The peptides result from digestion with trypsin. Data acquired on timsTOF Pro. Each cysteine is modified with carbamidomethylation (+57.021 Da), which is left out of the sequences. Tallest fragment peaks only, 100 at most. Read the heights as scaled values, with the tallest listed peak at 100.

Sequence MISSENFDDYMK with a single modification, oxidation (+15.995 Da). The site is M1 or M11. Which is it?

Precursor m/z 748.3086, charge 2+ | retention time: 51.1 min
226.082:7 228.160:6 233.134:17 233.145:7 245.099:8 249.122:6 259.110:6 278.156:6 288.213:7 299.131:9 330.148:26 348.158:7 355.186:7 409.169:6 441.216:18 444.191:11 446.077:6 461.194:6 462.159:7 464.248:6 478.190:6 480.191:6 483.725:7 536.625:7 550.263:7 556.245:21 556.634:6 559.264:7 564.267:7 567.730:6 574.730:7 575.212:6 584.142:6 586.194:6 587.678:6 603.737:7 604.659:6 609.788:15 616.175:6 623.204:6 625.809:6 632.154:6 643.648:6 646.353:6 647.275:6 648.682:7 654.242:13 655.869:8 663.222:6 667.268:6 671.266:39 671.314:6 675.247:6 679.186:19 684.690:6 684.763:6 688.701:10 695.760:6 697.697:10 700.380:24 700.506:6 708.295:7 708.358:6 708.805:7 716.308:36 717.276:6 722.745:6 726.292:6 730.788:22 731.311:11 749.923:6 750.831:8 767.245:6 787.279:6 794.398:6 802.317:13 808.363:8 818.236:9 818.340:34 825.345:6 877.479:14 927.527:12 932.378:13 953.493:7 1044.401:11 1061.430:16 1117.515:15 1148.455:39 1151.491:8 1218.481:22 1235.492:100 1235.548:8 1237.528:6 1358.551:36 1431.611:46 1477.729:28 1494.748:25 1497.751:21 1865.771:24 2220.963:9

y5 at 671.266, y9 at 1148.455 and y10 at 1235.492 can be matched with the modification on M1, but not with it on M11. The site turns out to be M1: M(+15.99)ISSENFDDYMK.

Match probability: 99%
Interpreted peaks: 278.156 = y2 | 441.216 = y3 | 556.245 = y4 | 671.266 = y5 | 818.340 = y6 | 932.378 = y7 | 1061.430 = y8 | 1148.455 = y9 | 574.730 = y9(2+) | 1235.492 = y10 | 348.158 = b3 | 825.345 = b7 | 1218.481 = b10 | 654.242 = y5-17 | 1044.401 = y8-17 | 330.148 = b3-18 | 233.134 = a2 | 716.308 = p-64(2+) | 478.190 = int(SENF)